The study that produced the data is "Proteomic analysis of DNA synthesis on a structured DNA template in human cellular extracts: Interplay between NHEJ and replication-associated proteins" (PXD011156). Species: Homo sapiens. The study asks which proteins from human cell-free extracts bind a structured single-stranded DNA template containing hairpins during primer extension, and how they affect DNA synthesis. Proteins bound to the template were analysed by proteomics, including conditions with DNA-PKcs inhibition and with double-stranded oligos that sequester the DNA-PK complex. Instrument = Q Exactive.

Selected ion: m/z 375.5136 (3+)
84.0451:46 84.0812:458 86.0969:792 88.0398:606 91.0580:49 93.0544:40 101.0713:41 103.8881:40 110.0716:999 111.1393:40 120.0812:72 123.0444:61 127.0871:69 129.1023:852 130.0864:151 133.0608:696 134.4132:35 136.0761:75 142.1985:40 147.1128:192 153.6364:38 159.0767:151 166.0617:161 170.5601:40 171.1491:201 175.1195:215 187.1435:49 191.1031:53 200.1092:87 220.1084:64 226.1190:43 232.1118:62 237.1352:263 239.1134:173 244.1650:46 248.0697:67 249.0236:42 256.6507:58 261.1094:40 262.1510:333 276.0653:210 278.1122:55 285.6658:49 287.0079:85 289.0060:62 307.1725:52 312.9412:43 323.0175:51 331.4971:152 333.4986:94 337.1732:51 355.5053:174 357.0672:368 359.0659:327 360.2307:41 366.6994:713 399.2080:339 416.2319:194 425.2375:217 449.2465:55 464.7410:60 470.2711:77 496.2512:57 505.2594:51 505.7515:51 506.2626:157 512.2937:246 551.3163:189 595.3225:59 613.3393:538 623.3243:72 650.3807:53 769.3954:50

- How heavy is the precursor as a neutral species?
  It comes to 1123.519 Da, via (m/z − 1.00728) × 3.

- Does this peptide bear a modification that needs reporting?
  Yes, this peptide carries carbamidomethylation on C2.

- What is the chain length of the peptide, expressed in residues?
  The peptide has 9 residues.

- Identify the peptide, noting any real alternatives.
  {"DC(+57.02)VHTLHSR": 0.99}

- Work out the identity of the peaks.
  175.12	y1+
262.15	y2+
399.21	y3+
200.11	y3++
512.29	y4+
256.65	y4++
613.34	y5+
307.17	y5++
425.24	y7++
505.26	y8++
337.17	y8+++
276.07	b2+
191.10	y3-H2O++
595.32	y5-H2O+
366.70	y6-H2O++
416.23	y7-H2O++
496.25	y8-H2O++
88.04	a1+
248.07	a2+
237.14	internal VH
239.11	internal HT
86.10	imm. L/I
110.07	imm. H